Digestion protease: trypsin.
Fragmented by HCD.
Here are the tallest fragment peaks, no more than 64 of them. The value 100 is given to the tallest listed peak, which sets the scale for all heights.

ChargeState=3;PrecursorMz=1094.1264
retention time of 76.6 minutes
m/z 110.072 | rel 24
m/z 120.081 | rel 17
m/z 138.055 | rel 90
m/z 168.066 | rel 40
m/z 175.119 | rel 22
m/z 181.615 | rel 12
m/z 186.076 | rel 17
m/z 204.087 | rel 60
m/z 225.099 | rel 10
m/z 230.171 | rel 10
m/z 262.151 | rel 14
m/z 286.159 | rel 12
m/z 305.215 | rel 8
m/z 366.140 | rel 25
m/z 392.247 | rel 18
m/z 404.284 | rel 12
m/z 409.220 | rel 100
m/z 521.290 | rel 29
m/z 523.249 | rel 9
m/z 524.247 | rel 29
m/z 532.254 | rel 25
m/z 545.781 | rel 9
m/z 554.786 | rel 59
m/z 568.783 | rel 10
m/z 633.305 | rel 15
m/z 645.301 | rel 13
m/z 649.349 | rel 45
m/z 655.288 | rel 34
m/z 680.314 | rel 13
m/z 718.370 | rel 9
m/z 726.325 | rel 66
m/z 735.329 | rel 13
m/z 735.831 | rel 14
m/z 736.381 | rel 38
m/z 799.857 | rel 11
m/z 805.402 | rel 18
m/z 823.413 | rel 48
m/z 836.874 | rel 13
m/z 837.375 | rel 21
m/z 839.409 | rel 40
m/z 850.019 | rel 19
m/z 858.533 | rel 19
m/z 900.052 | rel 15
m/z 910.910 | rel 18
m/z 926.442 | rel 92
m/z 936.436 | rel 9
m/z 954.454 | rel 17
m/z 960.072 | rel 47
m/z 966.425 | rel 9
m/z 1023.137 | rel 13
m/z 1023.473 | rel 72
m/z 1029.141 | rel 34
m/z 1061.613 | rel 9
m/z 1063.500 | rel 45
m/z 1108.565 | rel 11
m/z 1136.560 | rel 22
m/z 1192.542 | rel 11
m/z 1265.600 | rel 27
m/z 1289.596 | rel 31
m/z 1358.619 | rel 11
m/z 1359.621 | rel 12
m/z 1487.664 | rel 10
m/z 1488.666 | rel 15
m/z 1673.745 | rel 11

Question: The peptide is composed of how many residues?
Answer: 25 residues.

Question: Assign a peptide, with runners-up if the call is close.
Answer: (tmtpro)-SEQSSMS(ph)IEFGQES(ph)PEHSLAMDFSR - confident, 99%

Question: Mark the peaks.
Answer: H immonium (110.072) | F immonium (120.081) | y1 (175.119) | internal HS (225.099) | y2 (262.151) | tag ion (305.215) | b1 (392.247) | y3 (409.220) | b2 (521.290) | y9-18(2+) (523.249) | y4 (524.247) | y9(2+) (532.254) | y11(2+) (645.301) | b3 (649.349) | y5 (655.288) | b4-18 (718.370) | y6 (726.325) | b4 (736.381) | b5-18 (805.402) | b5 (823.413) | y15-98(2+) (836.874) | y15-98(2+) 13C (837.375) | y7 (839.409) | y8 (926.442) | b6-18 (936.436) | b6 (954.454) | b7-98 (1023.473) | y9 (1063.500) | b8-98 (1136.560) | y10 (1192.542) | b9-98 (1265.600) | y11 (1289.596) | y12-98 (1358.619) | y12-98 13C (1359.621) | y13-98 (1487.664) | y13-98 13C (1488.666)

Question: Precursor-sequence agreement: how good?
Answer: The calculated value is m/z 1094.1227, and the resulting error is +3.4 ppm.

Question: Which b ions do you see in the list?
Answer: b1, b2, b3, b4, b5 and b6.

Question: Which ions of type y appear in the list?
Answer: y1, y2, y3, y4, y5, y6, y7, y8, y9, y10 and y11.